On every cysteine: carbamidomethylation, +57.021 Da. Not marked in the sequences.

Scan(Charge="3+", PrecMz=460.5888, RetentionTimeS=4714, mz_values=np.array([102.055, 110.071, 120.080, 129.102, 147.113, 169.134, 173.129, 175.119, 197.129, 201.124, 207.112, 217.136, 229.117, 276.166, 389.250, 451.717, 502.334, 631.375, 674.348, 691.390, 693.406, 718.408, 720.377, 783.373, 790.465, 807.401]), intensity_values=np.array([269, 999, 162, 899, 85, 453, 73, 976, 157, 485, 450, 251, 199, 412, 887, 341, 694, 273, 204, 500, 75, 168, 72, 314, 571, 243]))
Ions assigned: 175.119 = y1 +R; 276.166 = y2 +T; 389.250 = y3 +I; 502.334 = y4 +L; 631.375 = y5 +E; 718.408 = y6 +S; 102.055 = immonium E
Likeliest peptide: KVMTTTSELITR - 99%
PTMs: none
Formula: C58H106N16O20S
Mass error: -3.2 ppm
From protein: Outer membrane protein assembly factor BamA (bamA, Q88HI4)
Taxon: Pseudomonas putida
Order not fixed by the main ion series: K1-T6

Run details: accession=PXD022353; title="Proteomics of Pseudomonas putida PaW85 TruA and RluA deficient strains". Source species: Pseudomonas putida KT2440. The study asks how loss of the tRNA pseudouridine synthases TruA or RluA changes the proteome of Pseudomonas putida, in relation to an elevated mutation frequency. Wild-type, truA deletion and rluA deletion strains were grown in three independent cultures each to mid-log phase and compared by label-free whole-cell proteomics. Peptides were generated by digestion with trypsin. The measurements were made on LTQ Orbitrap XL.